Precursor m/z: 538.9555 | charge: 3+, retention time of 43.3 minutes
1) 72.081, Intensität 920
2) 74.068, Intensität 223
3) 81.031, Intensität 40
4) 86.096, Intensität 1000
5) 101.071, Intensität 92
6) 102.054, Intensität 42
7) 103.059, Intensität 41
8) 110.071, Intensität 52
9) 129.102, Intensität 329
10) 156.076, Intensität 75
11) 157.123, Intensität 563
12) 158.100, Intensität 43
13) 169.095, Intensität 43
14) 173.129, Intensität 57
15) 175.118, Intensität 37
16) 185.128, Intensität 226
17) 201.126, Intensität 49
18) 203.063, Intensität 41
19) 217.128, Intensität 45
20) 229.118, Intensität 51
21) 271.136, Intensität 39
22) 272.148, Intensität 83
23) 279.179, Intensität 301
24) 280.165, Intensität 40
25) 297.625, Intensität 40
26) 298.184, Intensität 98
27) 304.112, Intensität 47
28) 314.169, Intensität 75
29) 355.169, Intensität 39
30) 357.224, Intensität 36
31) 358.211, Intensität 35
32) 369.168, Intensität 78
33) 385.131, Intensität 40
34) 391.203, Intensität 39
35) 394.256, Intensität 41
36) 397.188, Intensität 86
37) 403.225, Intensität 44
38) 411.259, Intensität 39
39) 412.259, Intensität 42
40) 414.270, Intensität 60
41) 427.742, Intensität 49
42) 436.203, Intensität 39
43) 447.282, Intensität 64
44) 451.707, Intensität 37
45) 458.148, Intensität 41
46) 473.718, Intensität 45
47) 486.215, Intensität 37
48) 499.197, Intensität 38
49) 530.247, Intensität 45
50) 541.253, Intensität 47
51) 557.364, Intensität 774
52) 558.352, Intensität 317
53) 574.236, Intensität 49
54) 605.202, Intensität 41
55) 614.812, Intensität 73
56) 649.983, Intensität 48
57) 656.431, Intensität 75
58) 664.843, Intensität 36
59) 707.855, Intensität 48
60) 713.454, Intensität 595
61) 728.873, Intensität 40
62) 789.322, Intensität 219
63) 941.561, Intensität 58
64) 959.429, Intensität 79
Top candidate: ALEGDTSDIGVPSILK
Conf.: high, 99%
Modified residues: none
Chemical formula: C70H119N17O26
Theoretical neutral mass: 1613.8512 Da
Error: -4.0 ppm
Backbone bonds with an ion: 8 of 15
Taxon: Methylotuvimicrobium alcaliphilum
Residues the ladder does not order: A1-L2, G4-D5, T6-S7, P12-K16
Peaks accounted for:
1) 72.081, Intensität 920 (immonium V)
2) 74.068, Intensität 223 (?)
3) 81.031, Intensität 40 (?)
4) 86.096, Intensität 1000 (immonium L/I)
5) 101.071, Intensität 92 (?)
6) 102.054, Intensität 42 (immonium E)
7) 103.059, Intensität 41 (?)
8) 110.071, Intensität 52 (?)
9) 129.102, Intensität 329 (y1-H2O)
10) 156.076, Intensität 75 (?)
11) 157.123, Intensität 563 (?)
12) 158.100, Intensität 43 (?)
13) 169.095, Intensität 43 (?)
14) 173.129, Intensität 57 (?)
15) 175.118, Intensität 37 (?)
16) 185.128, Intensität 226 (b2)
17) 201.126, Intensität 49 (?)
18) 203.063, Intensität 41 (internal SD)
19) 217.128, Intensität 45 (?)
20) 229.118, Intensität 51 (internal DI)
21) 271.136, Intensität 39 (?)
22) 272.148, Intensität 83 (?)
23) 279.179, Intensität 301 (?)
24) 280.165, Intensität 40 (?)
25) 297.625, Intensität 40 (?)
26) 298.184, Intensität 98 (?)
27) 304.112, Intensität 47 (internal DTS)
28) 314.169, Intensität 75 (b3)
29) 355.169, Intensität 39 (?)
30) 357.224, Intensität 36 (?)
31) 358.211, Intensität 35 (?)
32) 369.168, Intensität 78 (?)
33) 385.131, Intensität 40 (?)
34) 391.203, Intensität 39 (?)
35) 394.256, Intensität 41 (?)
36) 397.188, Intensität 86 (?)
37) 403.225, Intensität 44 (?)
38) 411.259, Intensität 39 (internal PSIL)
39) 412.259, Intensität 42 (?)
40) 414.270, Intensität 60 (?)
41) 427.742, Intensität 49 (?)
42) 436.203, Intensität 39 (?)
43) 447.282, Intensität 64 (?)
44) 451.707, Intensität 37 (?)
45) 458.148, Intensität 41 (?)
46) 473.718, Intensität 45 (?)
47) 486.215, Intensität 37 (b5)
48) 499.197, Intensität 38 (?)
49) 530.247, Intensität 45 (?)
50) 541.253, Intensität 47 (?)
51) 557.364, Intensität 774 (y5)
52) 558.352, Intensität 317 (?)
53) 574.236, Intensität 49 (?)
54) 605.202, Intensität 41 (?)
55) 614.812, Intensität 73 (?)
56) 649.983, Intensität 48 (?)
57) 656.431, Intensität 75 (y6)
58) 664.843, Intensität 36 (?)
59) 707.855, Intensität 48 (?)
60) 713.454, Intensität 595 (y7)
61) 728.873, Intensität 40 (?)
62) 789.322, Intensität 219 (b8)
63) 941.561, Intensität 58 (y9)
64) 959.429, Intensität 79 (b10)

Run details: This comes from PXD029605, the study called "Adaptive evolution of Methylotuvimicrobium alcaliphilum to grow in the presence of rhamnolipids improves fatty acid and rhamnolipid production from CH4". This one is from Methylotuvimicrobium alcaliphilum 20Z. Proteolytic enzyme: trypsin. Instrument = 6550 iFunnel Q-TOF LC/MS.